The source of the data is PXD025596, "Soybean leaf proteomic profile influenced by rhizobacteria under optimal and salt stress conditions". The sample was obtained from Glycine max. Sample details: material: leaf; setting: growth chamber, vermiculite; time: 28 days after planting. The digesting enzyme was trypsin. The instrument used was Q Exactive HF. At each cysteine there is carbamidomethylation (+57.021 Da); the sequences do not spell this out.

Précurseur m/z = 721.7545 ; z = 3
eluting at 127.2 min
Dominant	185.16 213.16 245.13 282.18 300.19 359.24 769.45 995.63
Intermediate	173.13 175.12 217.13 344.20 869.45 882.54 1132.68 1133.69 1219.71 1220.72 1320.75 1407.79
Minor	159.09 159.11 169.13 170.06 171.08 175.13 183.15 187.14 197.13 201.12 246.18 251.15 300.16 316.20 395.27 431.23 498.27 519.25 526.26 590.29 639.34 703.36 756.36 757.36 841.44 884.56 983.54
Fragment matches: 175.12 y_1 | 359.24 y_3 | 769.45 y_7 | 882.54 y_8 | 995.63 y_9 | 1132.68 y_10 | 1219.71 y_11 | 1320.75 y_12 | 1407.79 y_13 | 213.16 b_2 | 300.19 b_3 | 282.18 b_3-H2O | 395.27 b_4-H2O | 185.16 a_2 | 169.13 internal PV-CO | 173.13 internal SL-CO | 197.13 internal PV | 201.12 internal SL | 217.13 internal PF-CO | 245.13 internal PF | 251.15 internal HL | 344.20 internal PFV | 1133.69 y_10 iso1 | 1220.72 y_11 iso1
Top hit: LVSLPFVSTSHLIPVVDIAR
Confidence: confident, 99%
PTMs: none
Elemental formula: C101H167N25O27
Calculated monoisotopic mass: 2162.2463 Da
Share of listed intensity explained: 84%
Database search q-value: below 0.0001
Taxon: Glycine max
Measured neutral mass: 2162.242 Da
Order not shown by the fragments: L1-V2, L4-V7, P14-D17, I18-A19